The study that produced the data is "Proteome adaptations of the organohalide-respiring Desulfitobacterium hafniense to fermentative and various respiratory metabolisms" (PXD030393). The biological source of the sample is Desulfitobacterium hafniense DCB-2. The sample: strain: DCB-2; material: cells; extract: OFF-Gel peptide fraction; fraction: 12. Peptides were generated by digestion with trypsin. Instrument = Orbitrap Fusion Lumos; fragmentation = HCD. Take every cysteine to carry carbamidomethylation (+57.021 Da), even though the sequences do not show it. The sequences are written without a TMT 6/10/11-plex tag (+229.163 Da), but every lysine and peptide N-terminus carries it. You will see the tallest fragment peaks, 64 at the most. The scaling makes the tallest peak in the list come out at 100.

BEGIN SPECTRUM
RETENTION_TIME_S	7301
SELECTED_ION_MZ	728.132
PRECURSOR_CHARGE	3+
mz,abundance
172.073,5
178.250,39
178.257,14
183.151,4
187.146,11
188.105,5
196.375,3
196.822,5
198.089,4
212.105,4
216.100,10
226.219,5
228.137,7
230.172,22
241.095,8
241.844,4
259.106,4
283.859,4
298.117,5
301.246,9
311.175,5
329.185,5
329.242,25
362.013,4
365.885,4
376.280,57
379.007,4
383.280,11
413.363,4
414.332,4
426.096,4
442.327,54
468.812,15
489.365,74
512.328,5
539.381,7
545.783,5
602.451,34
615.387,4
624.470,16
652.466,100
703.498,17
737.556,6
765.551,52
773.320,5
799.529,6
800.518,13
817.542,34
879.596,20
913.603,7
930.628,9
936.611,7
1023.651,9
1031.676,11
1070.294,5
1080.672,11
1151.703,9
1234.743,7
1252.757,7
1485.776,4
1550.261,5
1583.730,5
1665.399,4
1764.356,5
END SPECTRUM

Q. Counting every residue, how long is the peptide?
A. Peptide length = 17 residues.

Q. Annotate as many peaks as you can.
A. 376.280 [y1], 489.365 [y2], 602.451 [y3], 703.498 [y4], 817.542 [y5], 930.628 [y6], 1031.676 [y7], 329.242 [b1], 442.327 [b2], 539.381 [b3], 652.466 [b4], 765.551 [b5], 879.596 [b6], 936.611 [b7], 1023.651 [b8], 1080.672 [b9], 1151.703 [b10], 1252.757 [b11], 799.529 [y5-H2O], 800.518 [y5-NH3], 913.603 [y6-NH3], 1234.743 [b11-H2O], 301.246 [a1], 414.332 [a2], 624.470 [a4], 737.556 [a5], 172.073 [int NG], 188.105 [int NT-CO], 198.089 [int NT-H2O], 216.100 [int NT], 228.137 [int IN], 241.095 [int NGS-H2O], 259.106 [int NGS], 311.175 [int TLN-H2O], 329.185 [int TLN], 230.172 [intact tag]

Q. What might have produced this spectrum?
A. VLPLINGSGATLNTLLK
Estimated probability: 99%

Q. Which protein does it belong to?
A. Glycoside hydrolase family 18 (Dhaf_4489, B8FWJ2), residues 415 to 431.

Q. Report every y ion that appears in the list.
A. y1, y2, y3, y4, y5, y6 and y7.

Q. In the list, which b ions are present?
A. b1, b2, b3, b4, b5, b6, b7, b8, b9, b10 and b11.